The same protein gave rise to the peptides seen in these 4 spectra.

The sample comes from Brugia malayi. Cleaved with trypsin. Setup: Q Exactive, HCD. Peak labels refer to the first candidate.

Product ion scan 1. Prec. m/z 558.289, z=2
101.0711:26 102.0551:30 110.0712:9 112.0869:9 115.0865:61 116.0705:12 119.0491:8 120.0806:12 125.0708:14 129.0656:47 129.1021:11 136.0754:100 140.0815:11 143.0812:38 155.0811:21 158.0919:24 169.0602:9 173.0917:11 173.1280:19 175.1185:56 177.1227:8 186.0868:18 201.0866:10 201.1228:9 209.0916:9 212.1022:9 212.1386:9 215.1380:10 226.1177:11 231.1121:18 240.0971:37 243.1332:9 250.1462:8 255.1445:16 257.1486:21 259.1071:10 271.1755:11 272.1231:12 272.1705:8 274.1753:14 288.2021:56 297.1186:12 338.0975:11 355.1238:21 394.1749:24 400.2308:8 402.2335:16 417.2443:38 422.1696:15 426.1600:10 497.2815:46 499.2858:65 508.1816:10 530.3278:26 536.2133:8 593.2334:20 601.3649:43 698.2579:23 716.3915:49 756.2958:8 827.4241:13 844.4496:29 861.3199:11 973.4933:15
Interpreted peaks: {"Q immonium": 101.0711, "E immonium": 102.0551, "R-NH3 immonium": 112.0869, "a2": 115.0865, "b2-H2O": 125.0708, "b2": 143.0812, "y1-NH3": 158.0919, "y1": 175.1185, "y2-NH3": 271.1755, "b3": 272.1231, "y2": 288.2021, "y3": 417.2443, "y4": 530.3278, "y5": 601.3649, "y6": 716.3915, "y7-NH3": 827.4241, "y7": 844.4496, "y8": 973.4933}
Suggested sequence: AAEQDAIELR
Assignment confidence: confident, 99%

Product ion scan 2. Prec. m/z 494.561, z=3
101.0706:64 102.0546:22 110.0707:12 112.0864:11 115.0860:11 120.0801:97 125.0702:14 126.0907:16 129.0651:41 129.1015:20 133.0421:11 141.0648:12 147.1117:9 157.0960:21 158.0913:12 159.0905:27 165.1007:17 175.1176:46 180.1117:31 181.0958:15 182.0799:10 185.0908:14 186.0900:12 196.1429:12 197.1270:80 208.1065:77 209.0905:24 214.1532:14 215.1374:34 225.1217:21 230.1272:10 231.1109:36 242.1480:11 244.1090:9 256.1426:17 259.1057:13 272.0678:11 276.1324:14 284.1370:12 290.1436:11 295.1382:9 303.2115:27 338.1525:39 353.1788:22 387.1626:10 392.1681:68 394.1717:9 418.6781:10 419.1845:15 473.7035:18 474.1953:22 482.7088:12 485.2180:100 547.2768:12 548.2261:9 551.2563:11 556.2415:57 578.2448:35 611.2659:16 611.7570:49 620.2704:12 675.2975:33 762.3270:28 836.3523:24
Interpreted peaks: {"Q immonium": 101.0706, "a1": 102.0546, "R-NH3 immonium": 112.0864, "F immonium": 120.0801, "y1-H2O": 129.1015, "C(cam) immonium": 133.0421, "y1": 147.1117, "a2": 215.1374, "b2-H2O": 225.1217, "y2": 303.2115, "b3-H2O": 353.1788, "y6²⁺": 418.6781, "y7-H2O²⁺": 473.7035, "y7-NH3²⁺": 474.1953, "y7²⁺": 482.7088, "y4": 547.2768, "y8²⁺": 556.2415, "y9-H2O²⁺": 611.2659, "y9-NH3²⁺": 611.7570, "y9²⁺": 620.2704, "y6": 836.3523}
Suggested sequence: ELQFQC[Carbamidomethyl]EEDRK
Assignment confidence: confident, 99%
Probable co-eluting peptide: QPSPWGC[Carbamidomethyl]R, charge 2, m/z 494.23; its peaks: y1 175.1176, y3 392.1681, y4 578.2448, y5 675.2975, y6 762.3270

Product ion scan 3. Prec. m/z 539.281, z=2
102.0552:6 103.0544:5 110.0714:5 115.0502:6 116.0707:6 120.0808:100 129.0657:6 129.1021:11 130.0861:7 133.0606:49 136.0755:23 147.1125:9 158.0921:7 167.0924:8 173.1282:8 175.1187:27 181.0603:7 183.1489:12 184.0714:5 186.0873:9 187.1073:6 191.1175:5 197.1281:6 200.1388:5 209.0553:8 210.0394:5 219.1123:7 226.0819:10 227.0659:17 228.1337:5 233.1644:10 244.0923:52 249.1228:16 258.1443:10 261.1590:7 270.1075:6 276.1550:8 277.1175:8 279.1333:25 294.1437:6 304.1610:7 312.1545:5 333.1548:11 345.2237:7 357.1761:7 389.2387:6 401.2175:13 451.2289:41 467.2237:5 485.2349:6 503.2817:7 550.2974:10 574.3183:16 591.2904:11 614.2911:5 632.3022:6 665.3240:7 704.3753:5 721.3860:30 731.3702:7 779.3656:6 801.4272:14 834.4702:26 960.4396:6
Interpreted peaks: {"E immonium": 102.0552, "F immonium": 120.0808, "y1-H2O": 129.1021, "y1-NH3": 130.0861, "y1": 147.1125, "b2-H2O": 226.0819, "b2-NH3": 227.0659, "b2": 244.0923, "y2-H2O": 258.1443, "y2": 276.1550, "int FAN": 333.1548, "b3": 357.1761, "y3": 389.2387, "y4": 503.2817, "y5": 574.3183, "y6": 721.3860, "y7": 834.4702}
Suggested sequence: DQLFANLEK
Assignment confidence: confident, 99%

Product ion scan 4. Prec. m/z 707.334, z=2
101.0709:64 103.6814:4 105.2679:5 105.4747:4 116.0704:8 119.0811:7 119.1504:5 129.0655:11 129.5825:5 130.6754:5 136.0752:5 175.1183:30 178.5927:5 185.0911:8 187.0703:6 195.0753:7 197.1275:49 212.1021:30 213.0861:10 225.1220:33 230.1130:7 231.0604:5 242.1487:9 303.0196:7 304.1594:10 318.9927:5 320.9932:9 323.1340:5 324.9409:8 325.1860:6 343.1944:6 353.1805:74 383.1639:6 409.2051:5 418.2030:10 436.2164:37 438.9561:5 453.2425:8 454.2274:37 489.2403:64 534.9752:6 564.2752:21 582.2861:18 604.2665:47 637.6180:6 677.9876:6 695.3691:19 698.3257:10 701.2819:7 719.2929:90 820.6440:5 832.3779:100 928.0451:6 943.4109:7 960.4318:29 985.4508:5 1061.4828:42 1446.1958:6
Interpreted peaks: {"Q immonium": 101.0709, "y1": 175.1183, "int DA": 187.0703, "a2": 197.1275, "int QT-H2O": 212.1021, "b2": 225.1220, "int QT": 230.1130, "int DD": 231.0604, "int LQ": 242.1487, "y2": 304.1594, "a3": 325.1860, "int LQT": 343.1944, "b3": 353.1805, "y3": 418.2030, "b4-H2O": 436.2164, "b4": 454.2274, "y4": 489.2403, "b5-H2O": 564.2752, "b5": 582.2861, "y5": 604.2665, "b6": 695.3691, "parent-H2O²⁺": 698.3257, "y6-H2O": 701.2819, "y6": 719.2929, "y7": 832.3779, "y8-NH3": 943.4109, "y8": 960.4318, "y9": 1061.4828}
Suggested sequence: [Gln->pyro-Glu]-QLQTQLDDANER
Assignment confidence: confident, 99%

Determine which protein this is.
BMA-MYO-3 (Bma-myo-3, A0A1P6BIP7).